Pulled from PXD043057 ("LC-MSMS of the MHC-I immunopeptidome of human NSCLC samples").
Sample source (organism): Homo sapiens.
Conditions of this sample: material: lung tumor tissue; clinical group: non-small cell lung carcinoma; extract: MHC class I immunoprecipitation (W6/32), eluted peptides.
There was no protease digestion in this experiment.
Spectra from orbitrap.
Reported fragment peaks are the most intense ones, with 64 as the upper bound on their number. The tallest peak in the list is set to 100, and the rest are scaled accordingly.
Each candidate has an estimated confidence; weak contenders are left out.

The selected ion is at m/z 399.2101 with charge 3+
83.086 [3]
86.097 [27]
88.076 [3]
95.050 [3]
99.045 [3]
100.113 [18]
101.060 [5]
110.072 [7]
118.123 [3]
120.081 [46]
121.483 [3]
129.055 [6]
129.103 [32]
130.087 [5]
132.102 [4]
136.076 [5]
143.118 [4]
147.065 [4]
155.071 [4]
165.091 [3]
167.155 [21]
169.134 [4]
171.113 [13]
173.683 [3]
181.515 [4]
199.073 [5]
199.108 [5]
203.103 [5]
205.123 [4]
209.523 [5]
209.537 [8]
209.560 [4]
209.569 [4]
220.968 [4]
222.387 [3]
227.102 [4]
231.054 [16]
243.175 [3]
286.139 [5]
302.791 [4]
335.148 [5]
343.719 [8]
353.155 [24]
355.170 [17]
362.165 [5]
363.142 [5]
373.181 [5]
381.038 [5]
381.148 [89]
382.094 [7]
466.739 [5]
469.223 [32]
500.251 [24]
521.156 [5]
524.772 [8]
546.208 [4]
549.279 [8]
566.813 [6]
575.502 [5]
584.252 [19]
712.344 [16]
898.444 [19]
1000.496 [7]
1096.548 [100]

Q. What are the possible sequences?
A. VPTSVKDMRY (99%)

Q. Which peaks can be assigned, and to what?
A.
469.22  y3
584.25  y4
712.34  y5
898.44  y7
500.25  y8 2+
1096.55  y9
169.13  a2
286.14  int(PTS)
136.08  Imm-Y

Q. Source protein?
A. Structural maintenance of chromosomes flexible hinge domain-containing protein 1 (SMCHD1, A6NHR9), residues 1114 to 1123.

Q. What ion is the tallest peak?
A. The ion at m/z 1096.548 is y9, corresponding to the last 9 residues (PTSVKDMRY), charge 1+.